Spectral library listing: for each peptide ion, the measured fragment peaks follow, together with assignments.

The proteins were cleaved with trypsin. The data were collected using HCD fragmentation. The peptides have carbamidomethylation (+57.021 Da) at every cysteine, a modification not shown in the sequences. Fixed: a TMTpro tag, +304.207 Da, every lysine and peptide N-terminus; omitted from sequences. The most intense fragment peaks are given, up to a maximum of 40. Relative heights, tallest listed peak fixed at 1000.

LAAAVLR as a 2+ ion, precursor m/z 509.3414
110.072,942
112.087,100 imm R-NH3
116.071,132
120.081,207
136.076,145
158.093,166 y1-NH3
174.087,77
175.119,1000 y1
202.083,84
230.171,268
233.181,108
271.177,144 y2-NH3
305.215,429 intact tag
315.167,96
323.225,203
388.289,139
390.304,113 a1
404.283,138
409.220,184
418.299,242 b1
425.804,92
451.320,169
489.337,100 b2
520.276,87
524.248,79
560.374,209 b3
591.311,247
600.383,90 y6
614.384,111
631.411,440 b4
687.312,107
704.396,154
730.478,203 b5
788.508,70
845.532,77
856.536,288
857.537,572
860.464,92
860.547,664
862.555,639
Reliability: 99%

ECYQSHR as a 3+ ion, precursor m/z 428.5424
101.071,90 imm Q
102.055,41 imm E
110.072,184 imm H
112.087,79 imm R-NH3
116.017,184
119.050,54
136.076,1000 imm Y
156.593,37 y2 2+
158.093,75 y1-NH3
175.119,443 y1
225.098,99 SH internal
252.145,48
295.152,55 y2-NH3
296.107,34
305.215,134 intact tag
312.178,91 y2
322.241,72
336.130,34
348.257,35
382.183,47 y3-NH3
396.675,34
399.210,363 y3
406.262,112 a1
409.682,36
419.258,36
433.278,45
434.257,634 b1
451.284,150
492.232,36
493.214,35
503.279,153
509.258,55 y4-H2O
510.242,244 y4-NH3
527.269,223 y4
566.293,168 a2
594.288,395 b2
655.295,40
690.332,83 y5
729.357,62 a3
850.362,37 y6
Reliability: 99%

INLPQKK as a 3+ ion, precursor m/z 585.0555
110.072,412
175.119,159
230.170,841
232.177,139
233.181,301
305.214,707 intact tag
323.225,129
376.252,225
388.288,232
390.304,388 a1
418.299,731 b1
451.320,753 y1
489.336,168
532.342,1000 b2
554.871,609 y4 2+
611.412,126 y5 2+
617.431,395 a3
620.377,180
645.426,807 b3
668.434,260 y6 2+
681.429,167
719.444,153
762.498,157
796.512,258
797.012,638
798.517,832
947.598,172
948.598,365
951.608,495
953.616,424
1008.618,130
1009.622,238
1012.631,232
1014.641,142
1108.735,467 y4
1430.880,209
1432.880,413
1438.904,549
1440.909,393
1442.918,393
Reliability: 95%

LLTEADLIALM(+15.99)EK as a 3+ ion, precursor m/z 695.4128
102.055,85 imm E
120.081,55
157.134,50 IA-CO internal
180.102,67
185.129,43 IA internal
230.170,103
305.215,97 intact tag
307.714,59
316.114,42 EAD internal
323.225,34
332.204,70 y3-CH4SO 2+
364.203,67 y3 2+
372.235,173
381.240,70
388.288,53
416.759,85
417.162,68 TEAD internal
418.298,149 b1
451.320,424 y1
465.267,53
474.273,87
500.309,41
530.814,48
531.383,242 b2
562.353,61 y2-H2O
580.363,339 y2
614.421,83 b3-H2O
632.431,155 b3
663.401,202 y3-CH4SO
727.399,168 y3
761.473,185 b4
776.483,121 y4-CH4SO
832.511,45 b5
840.482,73 y4
847.521,153 y5-CH4SO
911.520,86 y5
947.537,1000 b6
1032.628,35 a7
1060.622,332 b7
1173.706,40 b8
Reliability: 99%